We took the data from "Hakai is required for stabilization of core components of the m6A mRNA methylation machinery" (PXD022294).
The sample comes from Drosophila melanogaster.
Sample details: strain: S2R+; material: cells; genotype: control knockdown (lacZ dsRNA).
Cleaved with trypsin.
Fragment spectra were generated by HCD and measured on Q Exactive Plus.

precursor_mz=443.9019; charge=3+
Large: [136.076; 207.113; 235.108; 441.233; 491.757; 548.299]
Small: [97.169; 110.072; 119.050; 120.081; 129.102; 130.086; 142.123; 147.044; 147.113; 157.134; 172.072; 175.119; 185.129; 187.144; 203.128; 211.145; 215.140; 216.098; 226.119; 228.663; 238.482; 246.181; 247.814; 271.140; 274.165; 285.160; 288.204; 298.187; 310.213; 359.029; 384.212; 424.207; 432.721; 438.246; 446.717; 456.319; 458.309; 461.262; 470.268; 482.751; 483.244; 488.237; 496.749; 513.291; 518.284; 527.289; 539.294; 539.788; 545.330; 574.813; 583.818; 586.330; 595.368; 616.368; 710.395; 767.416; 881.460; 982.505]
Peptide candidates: {"YAITNGDHGIIR": "99%"}
Chemical formula: C58H92N18O18 | Precursor error: +0.1 ppm | Intensity explained: 73% | Taxon: Drosophila melanogaster | Order not fixed by the main ion series: G9-I10
Marked peaks:
* 175.119 = y1+
* 288.204 = y2+
* 458.309 = y4+
* 595.368 = y5+
* 298.187 = y5++
* 710.395 = y6+
* 767.416 = y7+
* 384.212 = y7++
* 881.460 = y8+
* 441.233 = y8++
* 982.505 = y9+
* 491.757 = y9++
* 548.299 = y10++
* 583.818 = y11++
* 235.108 = b2+
* 432.721 = y8-NH3++
* 482.751 = y9-H2O++
* 483.244 = y9-NH3++
* 539.294 = y10-H2O++
* 539.788 = y10-NH3++
* 574.813 = y11-H2O++
* 207.113 = a2+
* 157.134 = AI-CO internal
* 172.072 = NG internal
* 185.129 = AI internal
* 187.144 = IT-CO internal
* 215.140 = IT internal
* 216.098 = TN internal
* 110.072 = immonium H
* 136.076 = immonium Y